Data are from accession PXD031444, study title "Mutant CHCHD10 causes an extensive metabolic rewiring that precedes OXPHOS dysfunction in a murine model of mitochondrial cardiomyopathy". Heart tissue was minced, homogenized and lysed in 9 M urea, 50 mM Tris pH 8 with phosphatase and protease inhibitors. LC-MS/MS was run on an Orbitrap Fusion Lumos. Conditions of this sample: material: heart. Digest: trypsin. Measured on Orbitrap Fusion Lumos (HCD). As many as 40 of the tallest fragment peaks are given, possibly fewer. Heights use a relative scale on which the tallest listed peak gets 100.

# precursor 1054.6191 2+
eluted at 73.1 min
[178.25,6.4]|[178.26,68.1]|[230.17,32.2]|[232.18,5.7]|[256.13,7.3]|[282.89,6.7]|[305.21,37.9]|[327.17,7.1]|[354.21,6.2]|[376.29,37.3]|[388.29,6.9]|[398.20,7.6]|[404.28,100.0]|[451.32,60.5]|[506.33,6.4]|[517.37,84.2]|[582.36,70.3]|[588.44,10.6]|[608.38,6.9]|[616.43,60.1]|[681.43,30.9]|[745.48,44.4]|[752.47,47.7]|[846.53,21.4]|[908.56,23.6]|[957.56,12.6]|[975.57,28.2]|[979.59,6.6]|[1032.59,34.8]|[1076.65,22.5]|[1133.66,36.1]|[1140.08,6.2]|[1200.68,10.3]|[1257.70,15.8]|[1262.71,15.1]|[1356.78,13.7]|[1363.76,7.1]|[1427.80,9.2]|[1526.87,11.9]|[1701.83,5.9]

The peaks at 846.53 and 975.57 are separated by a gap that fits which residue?
The gap equals 129.04 and corresponds to glutamate (E), which has a residue mass of 129.04.

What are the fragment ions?
mz,ion
451.32,y1
582.36,y2
681.43,y3
752.47,y4
908.56,y6
979.59,y7
1076.65,y8
1133.66,y9
1262.71,y10
1363.76,y11
404.28,b1
517.37,b2
616.43,b3
745.48,b4
846.53,b5
975.57,b6
1032.59,b7
1200.68,b9
1257.70,b10
1356.78,b11
1427.80,b12
1526.87,b13
957.56,b6-18
376.29,a1
588.44,a3
305.21,cleaved tag

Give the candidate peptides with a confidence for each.
- [TMTpro]-VLVETEGPAGVAVMK[TMTpro], probability 0.99

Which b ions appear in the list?
b1, b2, b3, b4, b5, b6, b7, b9, b10, b11, b12 and b13.